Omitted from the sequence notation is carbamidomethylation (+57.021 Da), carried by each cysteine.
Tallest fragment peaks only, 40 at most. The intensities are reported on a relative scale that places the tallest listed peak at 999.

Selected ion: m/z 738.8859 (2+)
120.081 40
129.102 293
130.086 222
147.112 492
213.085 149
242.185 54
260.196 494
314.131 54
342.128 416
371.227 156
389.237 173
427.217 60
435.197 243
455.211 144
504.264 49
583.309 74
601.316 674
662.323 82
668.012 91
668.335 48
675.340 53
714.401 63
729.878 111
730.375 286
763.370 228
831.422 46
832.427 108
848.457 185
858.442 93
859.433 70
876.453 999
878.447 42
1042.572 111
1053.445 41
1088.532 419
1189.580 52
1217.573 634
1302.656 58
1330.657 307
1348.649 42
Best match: RYDLNTLPDELK (99%)
Modified residues: none
Elemental formula: C65H105N17O22
Calculated monoisotopic mass: 1475.7620 Da
Precursor mass error: -3.2 ppm
Labelled peaks: 876.45 = b7 | 601.32 = y5 | 1217.57 = b10 | 260.20 = y2 | 147.11 = y1 | 1088.53 = b9 | 342.13 = int(PDE) | 1330.66 = b11 | 129.10 = y1-18 | 730.38 = prec-17^2 | 435.20 = b3 | 763.37 = b6 | 130.09 = y1-17 | 848.46 = a7 | 389.24 = y3 | 371.23 = y3-18 | 213.09 = int(PD) | 455.21 = int(LPDE) | 729.88 = prec-18^2 | 1042.57 = y9 | 858.44 = b7-18 | 662.32 = b5 | 583.31 = y5-18 | 859.43 = b7-17 | 714.40 = y6 | 427.22 = int(TLPD) | 1302.66 = y11-18 | 242.19 = y2-18 | 1189.58 = a10 | 504.26 = y4

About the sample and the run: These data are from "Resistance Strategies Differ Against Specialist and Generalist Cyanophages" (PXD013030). Recorded for this sample: organism: Synechococcus; treatment: cyanophage infection. Digest: trypsin. These are HCD spectra acquired on Q Exactive.